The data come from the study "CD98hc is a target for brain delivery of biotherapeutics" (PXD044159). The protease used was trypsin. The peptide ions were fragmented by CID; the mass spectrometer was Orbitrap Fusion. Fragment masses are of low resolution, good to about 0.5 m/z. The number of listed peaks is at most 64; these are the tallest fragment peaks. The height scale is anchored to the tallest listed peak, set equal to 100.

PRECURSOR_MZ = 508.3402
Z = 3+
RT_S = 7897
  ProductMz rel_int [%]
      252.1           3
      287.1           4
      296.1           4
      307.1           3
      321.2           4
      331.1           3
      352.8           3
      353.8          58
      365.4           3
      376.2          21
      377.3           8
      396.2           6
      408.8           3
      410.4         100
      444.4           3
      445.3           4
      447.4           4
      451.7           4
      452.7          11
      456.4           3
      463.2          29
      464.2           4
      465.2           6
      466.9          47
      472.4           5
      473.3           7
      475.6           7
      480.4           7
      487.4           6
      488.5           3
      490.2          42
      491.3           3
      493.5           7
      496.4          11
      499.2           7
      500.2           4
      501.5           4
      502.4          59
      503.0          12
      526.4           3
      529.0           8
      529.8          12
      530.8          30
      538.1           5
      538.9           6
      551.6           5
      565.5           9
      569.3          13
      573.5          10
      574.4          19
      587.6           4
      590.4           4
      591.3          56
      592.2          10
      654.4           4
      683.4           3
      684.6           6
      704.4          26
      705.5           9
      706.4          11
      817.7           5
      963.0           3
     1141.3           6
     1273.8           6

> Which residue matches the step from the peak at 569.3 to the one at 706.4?
Delta = 137.1; match: histidine (H) (residue mass 137.1).

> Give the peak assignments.
296.1 y3^2 | 352.8 y4^2 | 353.8 b4^2 | 376.2 y1 | 377.3 y1+i | 410.4 b5^2 | 456.4 b2 | 463.2 y2 | 464.2 y2+i | 466.9 b6^2 | 502.4 prec-H2O^3 | 530.8 b7^2 | 565.5 b8-H2O^2 | 569.3 b3 | 574.4 b8^2 | 591.3 y3 | 592.2 y3+i | 704.4 y4 | 705.5 y4+i | 706.4 b4

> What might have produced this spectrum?
(tmt)-LLLHLIQSK(tmt) (near certain)

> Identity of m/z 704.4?
The ion y4 gives the peak at m/z 704.4; it corresponds to the last 4 residues (IQSK), charge 1+.

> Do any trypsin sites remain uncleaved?
Missed sites: 0.